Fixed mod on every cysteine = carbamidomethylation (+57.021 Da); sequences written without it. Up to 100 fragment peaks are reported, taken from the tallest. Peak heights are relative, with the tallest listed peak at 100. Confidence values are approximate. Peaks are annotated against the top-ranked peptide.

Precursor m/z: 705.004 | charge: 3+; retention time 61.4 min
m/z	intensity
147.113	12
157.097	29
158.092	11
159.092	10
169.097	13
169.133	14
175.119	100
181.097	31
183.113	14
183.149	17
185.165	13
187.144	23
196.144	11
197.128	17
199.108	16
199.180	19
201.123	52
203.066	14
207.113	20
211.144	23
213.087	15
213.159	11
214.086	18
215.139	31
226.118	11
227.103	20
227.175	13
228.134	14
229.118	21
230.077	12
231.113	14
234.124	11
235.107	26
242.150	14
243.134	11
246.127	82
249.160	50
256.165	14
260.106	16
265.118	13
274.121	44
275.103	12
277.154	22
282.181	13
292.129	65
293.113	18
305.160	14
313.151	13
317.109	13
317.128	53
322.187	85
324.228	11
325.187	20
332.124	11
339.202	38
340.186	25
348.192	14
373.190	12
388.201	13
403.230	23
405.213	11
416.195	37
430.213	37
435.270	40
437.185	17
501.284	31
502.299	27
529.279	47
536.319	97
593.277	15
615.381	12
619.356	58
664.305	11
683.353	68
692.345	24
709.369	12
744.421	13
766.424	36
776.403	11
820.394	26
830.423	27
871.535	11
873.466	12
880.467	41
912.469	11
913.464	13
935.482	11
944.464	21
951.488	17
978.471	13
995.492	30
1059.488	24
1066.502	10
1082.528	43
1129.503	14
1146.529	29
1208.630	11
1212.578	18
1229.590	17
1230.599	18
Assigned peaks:
- 175.12: y1 +R
- 322.19: y2 +F
- 435.27: y3 +L
- 536.32: y4 +T
- 683.35: y5 +M[Oxidation]
- 830.42: y6 +F
- 944.46: y7 +N
- 1059.49: y8 +D
- 1146.53: y9 +S
- 157.10: b2 +VG
- 256.17: b3 +V
- 416.20: b4 +C
- 529.28: b5 +I
- 692.35: b6 +Y
- 820.39: b7 +Q
- 158.09: y1-NH3
- 305.16: y2-NH3
- 619.36: y5-CH4SO
- 766.42: y6-CH4SO
- 880.47: y7-CH4SO
- 995.49: y8-CH4SO
- 1082.53: y9-CH4SO
- 1129.50: y9-NH3
- 1229.59: y10-CH4SO
- 388.20: a4
- 501.28: a5
- 317.11: int(SDN)
- 317.13: int(GVC)
- 373.19: int(VCI)
- 405.21: int(IYQ)
- 430.21: int(GVCI)
- 437.19: int(CIY)
- 1230.60: y10-CH4SO 13C
What it could be:
- VGVCIYQFSDNFM[Oxidation]TLFR - 0.99
Elemental formula: C96H141N23O27S2
Matched intensity: 47%
Bonds covered: 15 of 16
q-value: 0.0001
Protein: D-galactose/methyl-galactoside binding periplasmic protein MglB (mglB_1, C7G6J4)
Position in protein: 80-96
Neutral mass: 2111.990 Da
Residues the ladder does not order: V1-G2

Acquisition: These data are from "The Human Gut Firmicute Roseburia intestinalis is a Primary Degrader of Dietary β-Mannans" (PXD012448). Species of origin: Roseburia intestinalis L1-82. Experimental condition: strain: L1-82; genome: PRJNA30005; medium: YCFA with 0.5% glucose; time: mid-exponential phase. Protease: trypsin. The measurements used Q Exactive as the mass spectrometer and HCD for fragmentation.